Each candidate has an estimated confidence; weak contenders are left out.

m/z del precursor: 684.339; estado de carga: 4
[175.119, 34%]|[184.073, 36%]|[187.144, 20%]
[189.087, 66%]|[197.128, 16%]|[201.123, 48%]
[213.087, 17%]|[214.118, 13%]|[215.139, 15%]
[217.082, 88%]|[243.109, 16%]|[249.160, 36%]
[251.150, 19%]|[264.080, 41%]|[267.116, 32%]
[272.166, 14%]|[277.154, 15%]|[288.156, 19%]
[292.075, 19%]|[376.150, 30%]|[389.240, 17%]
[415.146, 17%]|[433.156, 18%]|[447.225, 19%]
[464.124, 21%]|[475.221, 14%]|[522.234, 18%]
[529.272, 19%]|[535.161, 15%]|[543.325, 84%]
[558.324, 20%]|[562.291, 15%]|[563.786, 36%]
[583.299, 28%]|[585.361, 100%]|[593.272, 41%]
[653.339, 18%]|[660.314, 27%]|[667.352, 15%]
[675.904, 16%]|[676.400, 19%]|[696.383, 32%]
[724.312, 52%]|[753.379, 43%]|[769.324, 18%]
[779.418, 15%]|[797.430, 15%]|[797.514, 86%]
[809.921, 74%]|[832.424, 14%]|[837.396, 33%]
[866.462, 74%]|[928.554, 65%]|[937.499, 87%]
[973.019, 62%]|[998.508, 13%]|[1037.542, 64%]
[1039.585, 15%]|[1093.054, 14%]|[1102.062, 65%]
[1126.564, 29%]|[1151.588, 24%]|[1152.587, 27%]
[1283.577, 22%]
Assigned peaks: 189.087 = a2 | 214.118 = int(AAA) | 217.082 = b2 | 277.154 = y2-NH3 | 415.146 = b4-H2O | 433.156 = b4 | 653.339 = y10(2+) | 753.379 = y12(2+) | 809.921 = y13(2+) | 866.462 = y14(2+) | 973.019 = y17(2+) | 1037.542 = y18(2+) | 1093.054 = y19-H2O(2+) | 1102.062 = y19(2+) | 1151.588 = y20(2+)
Call: SESEVEEAAAIIAQ[Deamidated]RPDNPREFFK [45%]; alternatively SESEVEEAAAIIAQRPDN[Deamidated]PREFFK [20%]
These differ only in where the modification sits.
Measured neutral mass: 2733.327 Da

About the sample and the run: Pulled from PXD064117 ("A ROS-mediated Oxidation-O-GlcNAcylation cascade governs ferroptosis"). The sample originates from Homo sapiens. Recorded for this sample: material: gel band of OGT protein; extract: SDS-PAGE in-gel trypsin digest. The protease used was trypsin. These are HCD spectra acquired on Orbitrap Fusion Lumos.